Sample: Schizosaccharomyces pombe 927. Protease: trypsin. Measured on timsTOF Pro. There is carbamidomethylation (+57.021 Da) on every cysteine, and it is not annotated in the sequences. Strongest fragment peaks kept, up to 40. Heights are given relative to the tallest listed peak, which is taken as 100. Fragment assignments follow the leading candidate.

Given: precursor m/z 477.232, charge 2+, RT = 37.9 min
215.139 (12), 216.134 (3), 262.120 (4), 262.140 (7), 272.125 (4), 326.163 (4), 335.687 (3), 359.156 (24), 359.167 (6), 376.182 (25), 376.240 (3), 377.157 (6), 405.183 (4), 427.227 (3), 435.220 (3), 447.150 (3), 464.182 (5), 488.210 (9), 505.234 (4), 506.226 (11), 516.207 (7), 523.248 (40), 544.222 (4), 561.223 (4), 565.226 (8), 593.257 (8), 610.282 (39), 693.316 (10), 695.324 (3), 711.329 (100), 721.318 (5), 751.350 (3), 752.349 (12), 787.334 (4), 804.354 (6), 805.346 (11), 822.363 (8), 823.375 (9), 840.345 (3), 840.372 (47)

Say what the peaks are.
262.140  y2 +DK
376.182  y3 +N
523.248  y4 +F
610.282  y5 +S
711.329  y6 +T
840.372  y7 +E
359.156  y3-NH3
505.234  y4-H2O
506.226  y4-NH3
593.257  y5-NH3
693.316  y6-H2O
822.363  y7-H2O
215.139  a2
262.120  int. FN

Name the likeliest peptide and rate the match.
1. LETSFNDK (secure)

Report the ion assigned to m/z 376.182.
Peak at m/z 376.182, assigned y3: the last 3 residues (NDK), charge 1+.

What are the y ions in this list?
y2, y3, y4, y5, y6 and y7.

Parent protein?
Non-selective voltage-gated ion channel (por1, Q9P544), residues 56 to 63.

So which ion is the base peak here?
The ion y6 accounts for m/z 711.329: the last 6 residues (TSFNDK), charge 1+.